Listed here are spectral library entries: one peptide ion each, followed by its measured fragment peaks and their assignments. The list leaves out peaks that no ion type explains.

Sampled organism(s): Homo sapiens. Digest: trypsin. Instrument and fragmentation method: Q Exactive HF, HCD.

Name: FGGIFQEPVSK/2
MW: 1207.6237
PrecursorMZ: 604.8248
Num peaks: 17
84.04 13 imm. E-H2O
84.08 60 imm. K-NH3
86.10 100 imm. L/I
101.07 12 imm. Q
102.06 8 imm. E
120.08 36 imm. F
129.10 31 y1-H2O+
130.09 4 y1-NH3+
147.11 7 y1+
205.10 11 b2+
234.14 4 y2+
262.12 10 b3+
430.27 14 y4+
559.31 5 y5+
595.81 4 parent-H2O++
687.36 4 y6+
834.44 20 y7+
Reliability: almost certain, 99%

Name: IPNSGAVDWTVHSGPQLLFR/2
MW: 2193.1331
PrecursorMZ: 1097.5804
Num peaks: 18
159.09 30 imm. W
175.12 49 y1+
526.26 18 internal PNSGAV
754.38 30 b8+
830.49 42 y7+
917.52 71 y8+
935.49 19 y17++
992.50 20 y18++
1032.54 25 y19-NH3++
1041.03 70 y19++
1054.58 100 y9+
1088.59 34 parent-H2O++
1089.07 63 parent-NH3++
1254.70 46 y11+
1440.78 66 y12+
1518.73 42 b15+
1555.81 61 y13+
1654.89 24 y14+
Reliability: almost certain, 99%

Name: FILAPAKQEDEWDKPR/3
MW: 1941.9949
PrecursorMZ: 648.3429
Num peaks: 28
141.10 6 internal AP-CO
159.09 6 imm. W
169.10 8 internal AP
175.12 21 y1+
200.14 6 internal AK
227.18 4 internal IL
233.16 90 a2+
261.16 46 b2+
272.17 78 y2+
297.19 12 internal PAK
374.25 15 b3+
400.27 30 y3+
515.29 8 y4+
665.82 15 y10++
741.36 9 y12-NH3++
749.87 100 y12++
785.39 34 y13++
830.41 19 y6+
833.41 4 y14-NH3++
841.93 26 y14++
945.44 10 y7+
1074.49 16 y8+
1184.54 5 y9-H2O+
1185.53 6 y9-H2O+ 13C
1202.55 23 y9+
1330.65 8 y10+
1498.72 4 y12+
1499.72 4 y12+ 13C
Reliability: almost certain, 99%